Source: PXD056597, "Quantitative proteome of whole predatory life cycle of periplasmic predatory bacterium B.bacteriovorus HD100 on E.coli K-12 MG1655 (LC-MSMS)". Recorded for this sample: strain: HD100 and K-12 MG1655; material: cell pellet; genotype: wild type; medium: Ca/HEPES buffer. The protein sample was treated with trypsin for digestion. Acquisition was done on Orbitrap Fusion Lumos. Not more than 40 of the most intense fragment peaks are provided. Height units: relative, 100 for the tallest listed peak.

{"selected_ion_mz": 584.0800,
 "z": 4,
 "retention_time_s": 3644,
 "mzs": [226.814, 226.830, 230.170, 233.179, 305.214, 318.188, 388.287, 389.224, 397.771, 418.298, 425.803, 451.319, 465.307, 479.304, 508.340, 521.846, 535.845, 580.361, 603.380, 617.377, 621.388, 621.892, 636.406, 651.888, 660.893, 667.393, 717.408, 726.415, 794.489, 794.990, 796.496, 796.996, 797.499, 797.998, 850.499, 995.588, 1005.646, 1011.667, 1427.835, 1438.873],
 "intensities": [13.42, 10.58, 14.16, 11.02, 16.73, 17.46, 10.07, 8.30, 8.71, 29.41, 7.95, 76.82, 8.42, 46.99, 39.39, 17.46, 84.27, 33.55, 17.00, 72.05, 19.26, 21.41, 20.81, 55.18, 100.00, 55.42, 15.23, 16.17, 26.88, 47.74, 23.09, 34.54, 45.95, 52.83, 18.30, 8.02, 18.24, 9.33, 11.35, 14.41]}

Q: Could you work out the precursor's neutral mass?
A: 2332.291 Da, the result of (m/z minus 1.00728) times 4.

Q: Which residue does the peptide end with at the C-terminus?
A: It is lysine (K).

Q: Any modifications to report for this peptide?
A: Modified: yes (a TMTpro tag on the N-terminus, a TMTpro tag on K1 and a TMTpro tag on K12).

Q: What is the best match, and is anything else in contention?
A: [+304.2071]-K[+304.2071]GYLYSMSQSEK[+304.2071] (prob. 0.99)

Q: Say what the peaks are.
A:
m/z 451.319: y1
m/z 580.361: y2
m/z 667.393: y3
m/z 397.771: b2^2
m/z 479.304: b3^2
m/z 535.845: b4^2
m/z 617.377: b5^2
m/z 660.893: b6^2
m/z 726.415: b7^2
m/z 389.224: y4-18^2
m/z 651.888: b6-18^2
m/z 717.408: b7-18^2
m/z 305.214: tag ion

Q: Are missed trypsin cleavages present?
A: 1 left uncut: after K1.

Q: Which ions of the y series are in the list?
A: y1, y2 and y3.